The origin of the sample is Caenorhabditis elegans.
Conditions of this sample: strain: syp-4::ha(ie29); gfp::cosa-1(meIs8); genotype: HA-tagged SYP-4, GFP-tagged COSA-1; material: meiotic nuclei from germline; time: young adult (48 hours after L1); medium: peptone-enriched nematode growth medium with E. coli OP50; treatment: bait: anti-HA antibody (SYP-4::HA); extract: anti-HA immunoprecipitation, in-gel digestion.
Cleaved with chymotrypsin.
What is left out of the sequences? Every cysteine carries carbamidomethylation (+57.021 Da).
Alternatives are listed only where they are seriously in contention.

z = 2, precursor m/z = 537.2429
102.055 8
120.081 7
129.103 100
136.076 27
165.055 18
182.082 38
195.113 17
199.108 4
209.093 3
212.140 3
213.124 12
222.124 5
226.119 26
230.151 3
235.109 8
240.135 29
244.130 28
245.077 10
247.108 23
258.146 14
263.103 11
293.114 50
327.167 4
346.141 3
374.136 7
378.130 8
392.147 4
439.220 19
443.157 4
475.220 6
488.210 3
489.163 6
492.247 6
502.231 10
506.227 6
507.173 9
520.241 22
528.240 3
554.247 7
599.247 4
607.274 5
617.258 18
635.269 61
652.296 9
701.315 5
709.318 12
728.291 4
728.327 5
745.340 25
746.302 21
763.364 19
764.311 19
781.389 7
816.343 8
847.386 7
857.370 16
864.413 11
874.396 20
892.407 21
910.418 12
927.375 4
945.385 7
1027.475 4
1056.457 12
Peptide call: KEDFDKEY (99%)
Formula: C48H68N10O18 | Mass error: -0.1 ppm | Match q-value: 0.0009 | Protein: Cathepsin L-like (cpl-1, O45734) | Observed mass: 1072.471 Da
Fragment matches:
102.06,immonium E
120.08,immonium F
136.08,immonium Y
182.08,y1
230.15,a2
235.11,internal-DF-CO
240.14,b2-H2O
244.13,internal-DK
245.08,internal-ED
258.15,b2
263.10,internal-DF
293.11,y2-H2O
374.14,internal-EDF-H2O
378.13,internal-DFD
392.15,internal-EDF
439.22,y3
492.25,a4
502.23,b4-H2O
506.23,internal-DFDK
507.17,internal-EDFD
520.24,b4
528.24,parent-H2O^2
554.25,y4
607.27,a5
617.26,b5-H2O
635.27,b5
701.32,y5
763.36,b6
816.34,y6
864.41,a7
874.40,b7-H2O
892.41,b7
927.38,y7-H2O
945.39,y7